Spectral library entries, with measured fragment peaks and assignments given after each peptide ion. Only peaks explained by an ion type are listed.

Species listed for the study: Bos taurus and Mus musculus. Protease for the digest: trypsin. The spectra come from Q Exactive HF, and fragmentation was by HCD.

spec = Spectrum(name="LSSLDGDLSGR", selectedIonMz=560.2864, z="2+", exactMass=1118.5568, MZ=[86.097, 173.128, 175.119, 183.113, 201.124, 229.118, 270.145, 288.083, 288.156, 319.172, 432.257, 547.286, 604.305, 701.318, 719.332, 832.417, 919.447, 1006.481], ab=[10000, 7070, 1039, 1915, 3479, 605, 3782, 455, 458, 1085, 3955, 761, 6538, 468, 7271, 1603, 2993, 2152], label=["Imm-L/I", "a2", "y1", "b2-H2O", "b2", "int. LD", "b3-H2O", "int. DGD", "b3", "y3", "y4", "y5", "y6", "y7-H2O", "y7", "y8", "y9", "y10"])
Certainty: 99%